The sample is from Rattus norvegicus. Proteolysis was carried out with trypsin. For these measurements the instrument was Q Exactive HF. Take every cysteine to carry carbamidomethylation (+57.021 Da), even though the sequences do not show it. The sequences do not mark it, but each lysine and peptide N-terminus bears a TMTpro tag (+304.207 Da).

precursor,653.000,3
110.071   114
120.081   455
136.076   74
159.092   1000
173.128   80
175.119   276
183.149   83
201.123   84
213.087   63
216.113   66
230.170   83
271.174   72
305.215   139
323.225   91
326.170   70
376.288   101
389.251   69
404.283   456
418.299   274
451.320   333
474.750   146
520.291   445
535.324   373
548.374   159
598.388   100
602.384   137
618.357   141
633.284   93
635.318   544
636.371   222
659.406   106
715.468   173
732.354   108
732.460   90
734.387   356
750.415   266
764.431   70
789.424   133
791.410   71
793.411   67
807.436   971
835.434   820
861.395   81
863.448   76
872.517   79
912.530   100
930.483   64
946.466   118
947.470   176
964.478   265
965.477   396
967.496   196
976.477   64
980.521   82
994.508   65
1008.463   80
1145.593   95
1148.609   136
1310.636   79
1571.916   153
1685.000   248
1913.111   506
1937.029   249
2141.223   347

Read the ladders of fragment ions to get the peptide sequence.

The uncharged mass of the precursor at m/z 653.000 (3+) is 1955.978 Da.

The y ladder begins at 19.018 (water plus a proton) and is read from the C-terminus:
y1 175.119: +156.101 = R
y3 389.251: +214.132 = possibly L/I + T
y4 520.291: +131.040 = M
y5 635.318: +115.027 = D
y6 734.387: +99.069 = V
y7 835.434: +101.047 = T
y8 964.478: +129.044 = E
Beyond the last y ion, up to the whole peptide (MH+): 992.51 = an open gap

Reading the b ions from the N-terminus, with a proton (1.007) as the start:
b1 404.283: +403.276 = V with the terminal +304.21
b2 535.324: +131.041 = M
b3 636.371: +101.047 = T
b4 750.415: +114.044 = N
b5 807.436: +57.021 = G

From b 807.436, y 964.478 and the neutral mass: 186.08 = W

These steps get as far as VMTNGWETVDM{214.132}R, leaving the gaps open.

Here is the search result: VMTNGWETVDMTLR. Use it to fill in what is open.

Gap 214.132 -> TL (214.132)
Whole peptide: calculated 1955.977 Da, measured 1955.978.

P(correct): 99%
Annotated peaks: 159.092 imm W, 173.128 int(TV-CO), 175.119 y1, 201.123 int(TV), 271.174 y2-NH3, 305.215 cleaved tag, 376.288 a1, 389.251 y3, 404.283 b1, 520.291 y4, 535.324 b2, 618.357 b3-H2O, 635.318 y5, 636.371 b3, 734.387 y6, 750.415 b4, 789.424 b5-H2O, 807.436 b5, 835.434 y7, 946.466 y8-H2O, 964.478 y8